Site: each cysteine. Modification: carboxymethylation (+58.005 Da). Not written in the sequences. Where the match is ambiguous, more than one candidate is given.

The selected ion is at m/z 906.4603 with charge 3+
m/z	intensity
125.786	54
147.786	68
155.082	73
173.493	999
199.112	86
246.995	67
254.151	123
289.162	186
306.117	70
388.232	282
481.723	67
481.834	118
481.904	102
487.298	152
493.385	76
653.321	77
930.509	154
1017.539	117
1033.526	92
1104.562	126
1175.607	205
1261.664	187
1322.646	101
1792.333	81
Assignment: GPVISESTPIAETIM[Oxidation]ASSNESLVVNR (strong, 90%)
Formula: C114H193N31O43S
Precursor mass error: +0.1 ppm
Bonds covered: 10 of 25
Protein: Lamina-associated polypeptide 2, isoforms beta/gamma (TMPO, P42167)
Neutral mass: 2716.359 Da
Termini: one end was not made by the enzyme
Peak assignments:
* 388.23 = y3
* 1175.61 = y11
* 289.16 = y2
* 930.51 = y8
* 487.30 = y4
* 1104.56 = y10
* 254.15 = b3
* 1017.54 = y9
* 1322.65 = y12
* 653.32 = y12-NH3++
* 155.08 = b2

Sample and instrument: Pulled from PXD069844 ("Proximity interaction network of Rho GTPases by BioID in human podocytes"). The sample comes from Homo sapiens. Recorded for this sample: material: immortalized podocytes, streptavidin pulldown; treatment: BioID bait Rac1; genotype: nucleotide-free mutant. The sample was digested using trypsin. MS/MS acquired on Orbitrap Fusion.